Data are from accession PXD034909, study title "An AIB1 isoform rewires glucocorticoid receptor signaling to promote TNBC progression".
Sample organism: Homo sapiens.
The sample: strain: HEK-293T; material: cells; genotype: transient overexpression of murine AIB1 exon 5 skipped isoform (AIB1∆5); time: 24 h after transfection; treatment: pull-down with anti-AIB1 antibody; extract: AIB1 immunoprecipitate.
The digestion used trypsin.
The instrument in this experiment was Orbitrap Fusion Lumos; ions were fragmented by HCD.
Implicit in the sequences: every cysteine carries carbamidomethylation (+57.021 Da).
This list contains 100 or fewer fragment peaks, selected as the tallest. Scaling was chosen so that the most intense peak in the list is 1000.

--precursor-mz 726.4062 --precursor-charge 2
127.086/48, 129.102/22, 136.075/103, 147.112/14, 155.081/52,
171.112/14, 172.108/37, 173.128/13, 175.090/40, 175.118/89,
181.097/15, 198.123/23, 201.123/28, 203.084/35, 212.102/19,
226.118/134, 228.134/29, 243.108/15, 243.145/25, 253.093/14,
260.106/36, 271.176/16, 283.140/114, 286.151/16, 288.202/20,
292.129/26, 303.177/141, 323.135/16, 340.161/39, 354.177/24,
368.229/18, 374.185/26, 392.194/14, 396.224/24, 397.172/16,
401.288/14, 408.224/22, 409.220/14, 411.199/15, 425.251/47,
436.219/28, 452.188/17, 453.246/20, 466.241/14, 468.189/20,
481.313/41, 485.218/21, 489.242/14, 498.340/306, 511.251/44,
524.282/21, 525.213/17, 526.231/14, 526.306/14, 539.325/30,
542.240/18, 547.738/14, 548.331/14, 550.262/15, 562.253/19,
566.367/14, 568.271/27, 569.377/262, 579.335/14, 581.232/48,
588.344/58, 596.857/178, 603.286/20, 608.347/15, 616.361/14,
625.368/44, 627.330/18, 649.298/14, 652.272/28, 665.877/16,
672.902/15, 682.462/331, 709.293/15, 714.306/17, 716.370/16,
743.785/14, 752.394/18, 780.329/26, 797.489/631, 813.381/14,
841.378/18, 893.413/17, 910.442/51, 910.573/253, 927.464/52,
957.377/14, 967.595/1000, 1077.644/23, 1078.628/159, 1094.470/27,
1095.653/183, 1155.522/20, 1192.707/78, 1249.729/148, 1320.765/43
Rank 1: MAGPQGLDLAPILR - firm
Modified residues: none; Elemental formula: C64H110N18O18S; Precursor error: +0.8 ppm; Intensity explained: 76%; Backbone bonds with an ion: 13 of 13; Source protein: Decreased expression in renal and prostate cancer protein (DERPC, P0CG12); Position in protein: 267-280
Assigned peaks: internal GP-CO (127.086) | internal GP (155.081) | internal GL (171.112) | a2 (175.090) | y1 (175.118) | internal PQ-CO (198.123) | b2 (203.084) | internal PQ (226.118) | b3 (260.106) | y2-NH3 (271.176) | internal GPQ (283.140) | y2 (288.202) | internal GPQG (340.161) | internal AGPQ (354.177) | internal PQGL (396.224) | y3 (401.288) | b5-NH3 (468.189) | y4-NH3 (481.313) | b5 (485.218) | y4 (498.340) | internal PQGLD (511.251) | b6-NH3 (525.213) | y10-H2O++ (539.325) | b6 (542.240) | y10++ (548.331) | y5 (569.377) | y11-NH3++ (588.344) | y11++ (596.857) | y12-H2O++ (616.361) | y12++ (625.368) | y6 (682.462) | y7 (797.489) | y8 (910.573) | y9 (967.595) | y10-H2O (1077.644) | y10-NH3 (1078.628) | y10 (1095.653) | y11 (1192.707) | y12 (1249.729) | y13 (1320.765)